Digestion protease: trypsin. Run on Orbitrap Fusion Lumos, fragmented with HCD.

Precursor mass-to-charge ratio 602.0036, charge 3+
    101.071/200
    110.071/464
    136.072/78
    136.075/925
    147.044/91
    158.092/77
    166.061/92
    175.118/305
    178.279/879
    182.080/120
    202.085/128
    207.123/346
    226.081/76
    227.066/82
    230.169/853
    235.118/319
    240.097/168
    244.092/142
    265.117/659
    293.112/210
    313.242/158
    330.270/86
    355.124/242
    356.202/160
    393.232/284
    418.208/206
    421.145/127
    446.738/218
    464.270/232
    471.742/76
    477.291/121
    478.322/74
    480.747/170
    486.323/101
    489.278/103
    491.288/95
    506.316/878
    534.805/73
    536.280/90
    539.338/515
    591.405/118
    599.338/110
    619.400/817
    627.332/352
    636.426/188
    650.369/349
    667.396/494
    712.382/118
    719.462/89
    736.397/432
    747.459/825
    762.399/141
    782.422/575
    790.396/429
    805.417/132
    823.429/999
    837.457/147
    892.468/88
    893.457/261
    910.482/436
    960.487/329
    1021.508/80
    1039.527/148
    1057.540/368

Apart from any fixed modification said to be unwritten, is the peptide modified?
Yes. The peptide carries the following: a TMT 6/10/11-plex tag on the N-terminus.

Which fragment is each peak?
175.118	y1 +R
536.280	y4 +TPY
736.397	y6 +SI
823.429	y7 +S
960.487	y8 +H
480.747	y8++
1057.540	y9 +P
393.232	b1 +[TMT6plex]-Y
506.316	b2 +L
619.400	b3 +I
747.459	b4 +Q
491.288	b6++ +PH
534.805	b7++ +S
158.092	y1-NH3
418.208	y3-NH3
805.417	y7-H2O
471.742	y8-H2O++
1039.527	y9-H2O
478.322	a2
591.405	a3
719.462	a4
207.123	int(PH-CO)
235.118	int(PH)
101.071	imm Q
110.071	imm H
136.075	imm Y
230.169	tag ion

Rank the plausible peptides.
[TMT6plex]-YLIQPHSSITPYR - confident, 99%